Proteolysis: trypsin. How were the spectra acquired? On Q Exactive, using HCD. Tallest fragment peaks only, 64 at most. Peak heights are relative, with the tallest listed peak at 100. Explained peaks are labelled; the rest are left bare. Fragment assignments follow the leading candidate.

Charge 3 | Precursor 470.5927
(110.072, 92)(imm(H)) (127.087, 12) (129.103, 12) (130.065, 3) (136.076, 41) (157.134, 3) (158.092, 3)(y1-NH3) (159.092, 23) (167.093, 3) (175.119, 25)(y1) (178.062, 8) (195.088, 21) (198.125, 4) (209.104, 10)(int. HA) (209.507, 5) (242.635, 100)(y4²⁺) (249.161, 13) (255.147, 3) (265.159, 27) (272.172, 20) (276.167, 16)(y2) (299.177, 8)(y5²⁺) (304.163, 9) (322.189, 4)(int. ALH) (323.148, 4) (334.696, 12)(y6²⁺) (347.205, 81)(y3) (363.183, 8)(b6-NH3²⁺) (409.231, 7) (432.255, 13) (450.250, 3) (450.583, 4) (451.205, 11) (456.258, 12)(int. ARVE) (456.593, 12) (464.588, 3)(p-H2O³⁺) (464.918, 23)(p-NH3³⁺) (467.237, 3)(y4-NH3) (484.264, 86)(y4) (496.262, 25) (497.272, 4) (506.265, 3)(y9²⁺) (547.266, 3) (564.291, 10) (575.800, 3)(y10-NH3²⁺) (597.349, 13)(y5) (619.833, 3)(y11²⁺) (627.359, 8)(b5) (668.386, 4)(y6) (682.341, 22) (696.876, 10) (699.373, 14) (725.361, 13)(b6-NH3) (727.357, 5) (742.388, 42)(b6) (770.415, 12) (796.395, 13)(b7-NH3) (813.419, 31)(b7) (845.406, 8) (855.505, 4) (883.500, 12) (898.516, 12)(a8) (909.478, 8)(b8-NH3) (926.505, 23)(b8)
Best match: K(carb)ARVEDALHATR
Est. probability: 0.80
Alternative assignments: (carb)-KARVEDALHATR, probability 0.05
Precursor neutral mass: 1408.756 Da